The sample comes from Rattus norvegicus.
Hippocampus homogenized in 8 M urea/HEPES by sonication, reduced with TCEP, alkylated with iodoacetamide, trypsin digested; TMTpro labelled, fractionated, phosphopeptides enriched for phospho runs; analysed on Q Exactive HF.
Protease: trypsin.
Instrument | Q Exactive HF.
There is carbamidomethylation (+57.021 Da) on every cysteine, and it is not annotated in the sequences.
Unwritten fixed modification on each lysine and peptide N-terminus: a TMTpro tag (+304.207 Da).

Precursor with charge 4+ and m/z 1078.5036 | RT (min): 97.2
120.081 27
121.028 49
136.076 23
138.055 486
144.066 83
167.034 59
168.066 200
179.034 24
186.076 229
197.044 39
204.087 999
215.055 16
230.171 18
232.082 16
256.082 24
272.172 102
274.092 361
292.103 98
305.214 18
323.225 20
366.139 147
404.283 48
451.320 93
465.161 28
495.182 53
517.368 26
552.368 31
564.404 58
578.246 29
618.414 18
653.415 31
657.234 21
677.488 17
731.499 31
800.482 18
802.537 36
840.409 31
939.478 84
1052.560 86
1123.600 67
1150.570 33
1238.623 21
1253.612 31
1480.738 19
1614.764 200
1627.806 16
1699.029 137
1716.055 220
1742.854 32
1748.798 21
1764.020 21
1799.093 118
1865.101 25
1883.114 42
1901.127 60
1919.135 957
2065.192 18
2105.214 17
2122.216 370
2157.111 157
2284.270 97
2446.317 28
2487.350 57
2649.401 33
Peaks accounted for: 451.32 -> y1; 552.37 -> y2; 653.42 -> y3; 800.48 -> y4; 404.28 -> b1; 517.37 -> b2; 618.41 -> b3; 731.50 -> b4; 802.54 -> b5; 138.06 -> HexNAc fragment oxonium; 144.07 -> HexNAc fragment oxonium; 168.07 -> HexNAc-2H2O oxonium; 186.08 -> HexNAc-H2O oxonium; 204.09 -> HexNAc oxonium; 274.09 -> NeuAc-H2O oxonium; 292.10 -> NeuAc oxonium; 366.14 -> HexHexNAc oxonium; 657.23 -> HexHexNAcNeuAc oxonium; 1716.06 -> Y0; 1919.14 -> Y1; 2065.19 -> Y1+Fuc; 2122.22 -> Y2; 2284.27 -> Y3; 2446.32 -> Y4; 120.08 -> imm F; 305.21 -> tag ion
Putative peptide: VLTLAN[+2594.9363]FTTK [90%]
Mods: an N-glycan of composition HexNAc6Hex4Fuc1NeuAc2 on N6; Molecular formula: C167[13C]14H298N22[15N]4O91; Monoisotopic mass: 4309.9841 Da; Error: +0.3 ppm; Intensity explained: 71%; Cleavages seen: 9 of 9; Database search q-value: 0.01; Organism: Rattus norvegicus; Order not shown by the fragments: none